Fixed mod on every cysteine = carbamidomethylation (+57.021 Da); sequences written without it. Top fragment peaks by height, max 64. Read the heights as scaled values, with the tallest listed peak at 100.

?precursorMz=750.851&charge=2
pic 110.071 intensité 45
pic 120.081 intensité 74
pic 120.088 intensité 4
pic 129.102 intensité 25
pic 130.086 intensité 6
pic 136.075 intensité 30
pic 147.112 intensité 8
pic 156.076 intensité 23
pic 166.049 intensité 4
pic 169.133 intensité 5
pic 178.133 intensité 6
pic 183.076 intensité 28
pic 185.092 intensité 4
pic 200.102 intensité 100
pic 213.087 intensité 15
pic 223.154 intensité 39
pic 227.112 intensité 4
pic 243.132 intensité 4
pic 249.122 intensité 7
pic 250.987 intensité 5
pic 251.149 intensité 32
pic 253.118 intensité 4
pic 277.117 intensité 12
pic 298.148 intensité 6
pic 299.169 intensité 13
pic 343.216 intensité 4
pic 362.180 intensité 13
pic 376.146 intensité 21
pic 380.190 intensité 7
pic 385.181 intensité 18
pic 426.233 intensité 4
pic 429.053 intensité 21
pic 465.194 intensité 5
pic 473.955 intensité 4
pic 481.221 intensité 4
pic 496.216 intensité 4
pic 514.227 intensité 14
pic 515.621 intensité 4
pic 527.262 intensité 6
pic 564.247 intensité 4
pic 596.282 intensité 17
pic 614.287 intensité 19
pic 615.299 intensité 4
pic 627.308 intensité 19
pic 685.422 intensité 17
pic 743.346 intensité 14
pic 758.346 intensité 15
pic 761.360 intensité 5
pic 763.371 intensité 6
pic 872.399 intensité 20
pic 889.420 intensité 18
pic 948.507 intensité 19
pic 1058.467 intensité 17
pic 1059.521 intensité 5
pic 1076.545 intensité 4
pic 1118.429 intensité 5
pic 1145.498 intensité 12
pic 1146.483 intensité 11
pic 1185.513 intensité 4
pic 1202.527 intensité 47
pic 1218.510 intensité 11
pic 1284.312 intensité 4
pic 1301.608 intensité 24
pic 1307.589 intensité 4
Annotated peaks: imm H at 110.071, y1 at 156.076, b2-NH3 at 183.076, b2 at 200.102, y2 at 227.112, internal LE at 243.132, y3 at 298.148, b3 at 299.169, y4 at 385.181, y5-H2O at 496.216, y5 at 514.227, y10-H2O 2+ at 564.247, y6 at 627.308, b7 at 743.346, y7 at 758.346, y8 at 872.399, y9 at 1058.467, y10 at 1145.498, b11-H2O at 1185.513, y11 at 1202.527, y12 at 1301.608
Best hit: AQVGSWNMLESAAH
Match confidence: 90%
PTMs: none
Chemical formula: C64H97N19O21S
Calculated mass: 1499.6827 Da
Residues whose order the peaks leave open: A1-Q2

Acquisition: Origin (species): Homo sapiens. Fragmentation type: HCD.